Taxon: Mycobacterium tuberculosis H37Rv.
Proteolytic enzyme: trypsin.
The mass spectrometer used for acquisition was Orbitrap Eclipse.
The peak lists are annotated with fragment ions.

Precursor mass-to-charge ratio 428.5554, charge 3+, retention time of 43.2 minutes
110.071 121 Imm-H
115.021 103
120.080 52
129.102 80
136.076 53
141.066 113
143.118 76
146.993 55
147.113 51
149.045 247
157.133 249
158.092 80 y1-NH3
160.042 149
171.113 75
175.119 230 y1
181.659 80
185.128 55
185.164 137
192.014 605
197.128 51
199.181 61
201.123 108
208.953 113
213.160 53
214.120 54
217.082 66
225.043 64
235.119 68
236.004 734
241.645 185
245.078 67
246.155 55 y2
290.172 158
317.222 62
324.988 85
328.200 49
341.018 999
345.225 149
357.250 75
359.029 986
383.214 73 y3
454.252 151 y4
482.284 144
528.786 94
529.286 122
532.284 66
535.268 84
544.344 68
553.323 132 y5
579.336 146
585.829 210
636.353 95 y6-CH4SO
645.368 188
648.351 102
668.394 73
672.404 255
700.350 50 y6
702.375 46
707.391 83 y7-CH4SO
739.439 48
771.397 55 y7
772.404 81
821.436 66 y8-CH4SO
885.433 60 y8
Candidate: ADLVNAM[+15.9949]VAHAR
Conf.: 0.90
Calculated mass: 1282.6452 Da | Precursor mass error: -0.6 ppm | Share of listed intensity explained: 13% | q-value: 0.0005 | From protein: CysO-cysteine peptidase (mec, P9WHS1) | Protein positions: 15-26 | Organism: Mycobacterium tuberculosis | Residues whose order the peaks leave open: A1-V4